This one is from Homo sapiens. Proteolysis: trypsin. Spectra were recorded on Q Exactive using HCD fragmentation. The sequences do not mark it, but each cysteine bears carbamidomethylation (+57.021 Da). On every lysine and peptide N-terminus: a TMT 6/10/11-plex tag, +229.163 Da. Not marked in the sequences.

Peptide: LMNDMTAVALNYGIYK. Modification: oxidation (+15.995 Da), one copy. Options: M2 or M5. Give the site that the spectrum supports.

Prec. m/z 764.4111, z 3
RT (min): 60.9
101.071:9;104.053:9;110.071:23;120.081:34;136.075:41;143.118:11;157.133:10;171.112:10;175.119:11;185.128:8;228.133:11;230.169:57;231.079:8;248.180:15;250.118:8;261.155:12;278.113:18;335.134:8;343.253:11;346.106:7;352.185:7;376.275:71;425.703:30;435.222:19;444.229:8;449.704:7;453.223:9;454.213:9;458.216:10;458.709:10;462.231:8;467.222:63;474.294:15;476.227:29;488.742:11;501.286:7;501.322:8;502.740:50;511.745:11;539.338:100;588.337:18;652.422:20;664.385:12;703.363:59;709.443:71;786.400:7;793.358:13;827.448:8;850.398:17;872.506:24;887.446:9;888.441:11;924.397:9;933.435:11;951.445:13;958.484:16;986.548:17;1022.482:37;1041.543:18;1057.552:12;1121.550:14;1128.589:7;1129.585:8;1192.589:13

With the modification at M5, the peptide reads LMNDM[+15.9949]TAVALNYGIYK. The evidence from b2 at 474.294, b3 at 588.337 and b4 at 703.363 fits M5 and not M2.

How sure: near certain, 99%
Interpreted peaks:
  376.275 y1
  539.338 y2
  652.422 y3
  709.443 y4
  872.506 y5
  986.548 y6
  343.253 b1
  474.294 b2
  588.337 b3
  703.363 b4
  850.398 b5
  951.445 b6
  1022.482 b7
  1121.550 b8
  1192.589 b9
  786.400 b5-CH4SO
  887.446 b6-CH4SO
  933.435 b6-H2O
  958.484 b7-CH4SO
  1057.552 b8-CH4SO
  1128.589 b9-CH4SO
  143.118 internal AV-CO
  157.133 internal AL-CO
  171.112 internal AV
  185.128 internal AL
  228.133 internal LN
  250.118 internal NY-CO
  278.113 internal NY
  335.134 internal NYG
  462.231 internal ALNY
  104.053 M immonium
  136.075 Y immonium
  230.169 tag ion
  1129.585 b9-CH4SO isotope